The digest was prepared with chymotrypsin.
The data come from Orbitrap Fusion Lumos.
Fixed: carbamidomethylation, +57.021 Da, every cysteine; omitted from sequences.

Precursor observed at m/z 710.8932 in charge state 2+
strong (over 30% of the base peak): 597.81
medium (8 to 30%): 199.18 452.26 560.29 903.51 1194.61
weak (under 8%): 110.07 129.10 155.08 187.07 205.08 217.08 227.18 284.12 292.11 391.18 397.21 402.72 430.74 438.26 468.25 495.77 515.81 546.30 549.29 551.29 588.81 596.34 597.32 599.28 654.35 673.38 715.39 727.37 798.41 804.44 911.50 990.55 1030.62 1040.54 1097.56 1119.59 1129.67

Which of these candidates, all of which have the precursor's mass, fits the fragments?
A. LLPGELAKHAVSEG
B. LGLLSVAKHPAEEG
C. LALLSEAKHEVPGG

The answer is LLPGELAKHAVSEG, option A.

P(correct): 0.99
Interpreted peaks: 205.08 y_2 +EG; 292.11 y_3 +S; 391.18 y_4 +V; 599.28 y_6 +HA; 727.37 y_7 +K; 798.41 y_8 +A; 911.50 y_9 +L; 1040.54 y_10 +E; 1097.56 y_11 +G; 549.29 y_11++; 1194.61 y_12 +P; 597.81 y_12++; 654.35 y_13++ +L; 227.18 b_2 +LL; 515.81 b_10++; 1129.67 b_11 +V; 673.38 b_13++ +SE; 187.07 y_2-H2O; 588.81 y_12-H2O++; 199.18 a_2; 155.08 PG internal; 217.08 SE internal; 284.12 PGE internal; 397.21 LPGE internal; 468.25 PGELA internal; 596.34 PGELAK internal; 110.07 Imm-H